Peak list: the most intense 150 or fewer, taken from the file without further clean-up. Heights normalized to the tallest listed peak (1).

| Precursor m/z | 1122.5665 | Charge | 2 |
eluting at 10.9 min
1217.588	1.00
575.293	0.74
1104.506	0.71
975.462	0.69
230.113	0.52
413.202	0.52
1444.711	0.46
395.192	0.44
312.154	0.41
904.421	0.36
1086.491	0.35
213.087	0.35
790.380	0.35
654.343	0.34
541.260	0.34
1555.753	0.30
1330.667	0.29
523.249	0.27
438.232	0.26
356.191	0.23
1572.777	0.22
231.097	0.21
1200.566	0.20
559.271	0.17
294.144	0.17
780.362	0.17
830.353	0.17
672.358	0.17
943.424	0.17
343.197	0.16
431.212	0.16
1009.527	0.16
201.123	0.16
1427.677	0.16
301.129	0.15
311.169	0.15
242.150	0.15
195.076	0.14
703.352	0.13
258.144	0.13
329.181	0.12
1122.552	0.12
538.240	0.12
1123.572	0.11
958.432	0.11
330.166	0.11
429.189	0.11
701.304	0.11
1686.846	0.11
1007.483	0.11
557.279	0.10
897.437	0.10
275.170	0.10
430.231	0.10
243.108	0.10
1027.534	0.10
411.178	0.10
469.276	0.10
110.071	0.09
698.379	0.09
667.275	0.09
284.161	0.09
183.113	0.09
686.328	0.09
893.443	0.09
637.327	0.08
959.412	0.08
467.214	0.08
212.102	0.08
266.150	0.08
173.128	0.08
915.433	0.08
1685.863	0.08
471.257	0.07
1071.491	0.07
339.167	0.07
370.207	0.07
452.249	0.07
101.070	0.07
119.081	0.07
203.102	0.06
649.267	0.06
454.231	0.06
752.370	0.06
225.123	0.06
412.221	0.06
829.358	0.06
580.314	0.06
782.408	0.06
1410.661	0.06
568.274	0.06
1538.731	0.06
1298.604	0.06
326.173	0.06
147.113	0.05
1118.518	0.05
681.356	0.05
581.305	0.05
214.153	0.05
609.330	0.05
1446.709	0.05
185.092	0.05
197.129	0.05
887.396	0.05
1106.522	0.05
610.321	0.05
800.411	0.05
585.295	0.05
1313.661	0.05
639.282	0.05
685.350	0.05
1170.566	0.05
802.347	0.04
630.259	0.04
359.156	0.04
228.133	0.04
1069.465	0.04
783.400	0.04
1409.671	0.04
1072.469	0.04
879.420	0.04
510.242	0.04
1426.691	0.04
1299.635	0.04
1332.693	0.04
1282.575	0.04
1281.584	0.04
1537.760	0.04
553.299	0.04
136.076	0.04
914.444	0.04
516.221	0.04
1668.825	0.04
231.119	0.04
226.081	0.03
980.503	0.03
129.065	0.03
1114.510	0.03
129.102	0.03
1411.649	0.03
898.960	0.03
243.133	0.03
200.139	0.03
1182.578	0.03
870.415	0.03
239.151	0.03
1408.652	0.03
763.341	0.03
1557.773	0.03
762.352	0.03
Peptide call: ETVTQLQNIIEANSQHYQK, probability 0.99
Modified residues: none
Chemical formula: C96H154N28O34
Calculated mass: 2243.1182 Da
Error: +0.1 ppm
Explained intensity: 70%
Cleavages seen: 17 of 18
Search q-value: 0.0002
Ion assignments: 101.070 is imm. Q; 110.071 is imm. H; 129.102 is y1-H2O; 136.076 is imm. Y; 147.113 is y1; 173.128 is int(TV-CO); 183.113 is int(TV-H2O); 200.139 is int(NI-CO); 201.123 is int(TV); 203.102 is a2; 212.102 is int(TQ-H2O); 213.087 is b2-H2O; 214.153 is int(QL-CO); 225.123 is int(IE-H2O); 228.133 is int(NI); 230.113 is int(TQ); 231.097 is b2; 231.119 is int(TQ) isotope; 242.150 is int(QL); 243.108 is int(QN); 243.133 is int(IE); 258.144 is y2-NH3; 275.170 is y2; 301.129 is int(HY); 311.169 is int(VTQ-H2O); 312.154 is b3-H2O; 329.181 is int(VTQ); 330.166 is b3; 343.197 is int(TQL); 356.191 is int(LQN); 370.207 is int(QLQ); 413.202 is b4-H2O; 429.189 is int(QHY); 430.231 is int(TVTQ); 431.212 is b4; 438.232 is y3; 469.276 is int(LQNI); 471.257 is int(TQLQ); 516.221 is int(SQHY); 541.260 is b5-H2O; 557.279 is y4-H2O; 559.271 is b5; 575.293 is y4; 654.343 is b6-H2O; 672.358 is b6; 686.328 is y5-NH3; 703.352 is y5; 782.408 is b7-H2O; 790.380 is y6; 800.411 is b7; 887.396 is y7-NH3; 897.437 is b8-NH3; 898.960 is y15-NH3²⁺; 904.421 is y7; 914.444 is b8; 958.432 is y8-NH3; 975.462 is y8; 1009.527 is b9-H2O; 1027.534 is b9; 1086.491 is y9-H2O; 1104.506 is y9; 1200.566 is y10-NH3; 1217.588 is y10; 1313.661 is y11-NH3; 1330.667 is y11; 1426.691 is y12-H2O; 1427.677 is y12-NH3; 1444.711 is y12; 1555.753 is y13-NH3; 1572.777 is y13; 1668.825 is y14-NH3; 1685.863 is y14

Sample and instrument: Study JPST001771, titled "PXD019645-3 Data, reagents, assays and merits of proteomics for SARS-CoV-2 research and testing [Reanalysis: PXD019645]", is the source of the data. Sample details: material: cells. Protease used: trypsin. Analysis was carried out on Orbitrap Fusion Lumos.